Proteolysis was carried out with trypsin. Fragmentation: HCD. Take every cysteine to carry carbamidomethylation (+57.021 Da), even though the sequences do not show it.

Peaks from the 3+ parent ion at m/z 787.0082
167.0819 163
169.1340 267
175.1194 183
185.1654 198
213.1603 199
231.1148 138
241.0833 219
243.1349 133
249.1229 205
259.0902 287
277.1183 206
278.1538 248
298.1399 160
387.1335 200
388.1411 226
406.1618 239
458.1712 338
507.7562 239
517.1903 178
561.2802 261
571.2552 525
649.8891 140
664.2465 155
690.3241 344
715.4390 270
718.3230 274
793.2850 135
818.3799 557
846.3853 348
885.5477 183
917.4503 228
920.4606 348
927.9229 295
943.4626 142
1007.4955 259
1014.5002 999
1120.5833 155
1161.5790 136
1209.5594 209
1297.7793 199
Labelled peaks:
175.1194,y1
561.2802,y4
690.3241,y5
818.3799,y6
917.4503,y7
1014.5002,y8
507.7562,y8++
1161.5790,y9
277.1183,b2
406.1618,b3
664.2465,b5
793.2850,b6
517.1903,b4-H2O
249.1229,a2
Ranked matches: {"EFEEEEFEEFPVQEWAER": "99%"}
Calculated monoisotopic mass: 2357.9964 Da
Precursor error: +2.7 ppm
Share of listed intensity explained: 40%
Cleavages seen: 11 of 17
Measured neutral mass: 2358.003 Da
Residues whose order the peaks leave open: E1-F2, F7-E9, W15-E17
Likely also present: CPEALFQPSFLGMESAGIHETSYNSIMK, 4+, precursor 786.87. Ions: y2 278.1538, b3 387.1335, b4 458.1712, b5 571.2552, b6 718.3230, b7 846.3853, y8 943.4626, y10 1209.5594